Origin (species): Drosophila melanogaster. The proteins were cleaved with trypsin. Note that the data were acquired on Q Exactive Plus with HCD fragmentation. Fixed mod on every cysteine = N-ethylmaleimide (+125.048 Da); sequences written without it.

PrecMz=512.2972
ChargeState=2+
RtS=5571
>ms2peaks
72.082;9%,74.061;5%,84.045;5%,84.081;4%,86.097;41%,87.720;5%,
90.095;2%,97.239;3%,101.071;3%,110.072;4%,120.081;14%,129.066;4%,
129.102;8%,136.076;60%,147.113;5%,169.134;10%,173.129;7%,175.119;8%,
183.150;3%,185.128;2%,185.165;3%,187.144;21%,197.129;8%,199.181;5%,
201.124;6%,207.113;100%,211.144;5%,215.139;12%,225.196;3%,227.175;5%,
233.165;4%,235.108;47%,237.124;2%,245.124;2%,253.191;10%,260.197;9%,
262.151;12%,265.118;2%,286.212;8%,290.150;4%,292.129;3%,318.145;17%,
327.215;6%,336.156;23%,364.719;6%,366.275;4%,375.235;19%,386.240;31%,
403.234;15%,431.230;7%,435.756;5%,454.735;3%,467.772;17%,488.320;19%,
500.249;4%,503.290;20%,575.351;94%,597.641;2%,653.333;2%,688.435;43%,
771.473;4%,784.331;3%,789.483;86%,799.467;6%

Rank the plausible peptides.
AYTLSILSR
Chance of being right: 0.99

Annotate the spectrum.
207.113,a2
575.351,y5
789.483,y7
136.076,imm(Y)
235.108,b2
688.435,y6
86.097,imm(L/I)
386.240,y7-H2O++
336.156,b3
187.144,internal TL-CO
503.290,p-H2O++
488.320,y4
375.235,y3
318.145,b3-H2O
467.772,y8-H2O++
215.139,internal TL
262.151,y2
197.129,internal TL-H2O
175.119,y1
173.129,internal LS-CO
431.230,b4-H2O
201.124,internal LS
199.181,internal IL-CO
227.175,internal IL
74.061,imm(T)
771.473,y7-H2O
265.118,internal YT
237.124,internal YT-CO
245.124,y2-NH3

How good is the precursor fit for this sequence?
Against the calculated m/z of 512.2953, the error is +3.7 ppm.

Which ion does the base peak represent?
m/z 207.113 is identified as a2, representing the first 2 residues (AY), charge 1+, minus CO.